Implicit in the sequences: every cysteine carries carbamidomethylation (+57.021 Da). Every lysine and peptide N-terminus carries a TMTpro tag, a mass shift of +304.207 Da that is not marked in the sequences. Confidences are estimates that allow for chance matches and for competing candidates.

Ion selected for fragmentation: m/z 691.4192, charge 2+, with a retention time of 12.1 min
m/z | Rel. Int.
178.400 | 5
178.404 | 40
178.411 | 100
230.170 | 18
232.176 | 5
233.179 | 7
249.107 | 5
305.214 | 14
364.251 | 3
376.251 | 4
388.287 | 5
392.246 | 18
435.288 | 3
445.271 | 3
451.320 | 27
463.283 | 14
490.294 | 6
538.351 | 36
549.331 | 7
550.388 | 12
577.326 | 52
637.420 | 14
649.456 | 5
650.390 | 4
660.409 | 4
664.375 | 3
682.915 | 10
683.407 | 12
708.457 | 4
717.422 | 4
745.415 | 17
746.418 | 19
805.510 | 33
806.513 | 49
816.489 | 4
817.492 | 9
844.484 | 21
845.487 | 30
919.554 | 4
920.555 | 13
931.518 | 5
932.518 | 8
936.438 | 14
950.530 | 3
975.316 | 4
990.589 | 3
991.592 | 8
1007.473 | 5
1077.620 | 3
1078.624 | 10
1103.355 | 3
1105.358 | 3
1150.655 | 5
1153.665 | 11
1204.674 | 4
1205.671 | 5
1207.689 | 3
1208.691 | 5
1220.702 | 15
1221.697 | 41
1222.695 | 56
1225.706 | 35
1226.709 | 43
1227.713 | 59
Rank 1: SANPAVSK
Certainty: 99%
Formula: C48[13C]14H106N12[15N]4O18
Calculated mass: 1380.8222 Da
Matched intensity: 29%
Protein match: Golgin subfamily B member 1 (GOLGB1, Q14789)
Location: 1820-1827
Protein's organism: Homo sapiens
Observed mass: 1380.824 Da
Assignments: 305.214 is intact tag, 364.251 is a1, 392.246 is b1, 435.288 is a2, 445.271 is b2-H2O, 451.320 is y1, 463.283 is b2, 538.351 is y2, 549.331 is a3, 577.326 is b3, 637.420 is y3, 708.457 is y4, 717.422 is a5, 745.415 is b5, 805.510 is y5, 816.489 is a6, 844.484 is b6, 919.554 is y6, 931.518 is b7, 990.589 is y7

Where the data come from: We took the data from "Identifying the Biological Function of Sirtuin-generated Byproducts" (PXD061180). Sampled organism(s): Homo sapiens. Sample details: strain: HCT116; material: cell lysate; extract: soluble fraction after 48-58 °C heat gradient; multiplexed treatments: water control, O-acetyl-ADP-ribose, ADP-ribose, nicotinamide, NAD, AMP (1 mM each). Proteins were digested with trypsin. Spectra were recorded on Orbitrap Fusion Lumos using HCD fragmentation.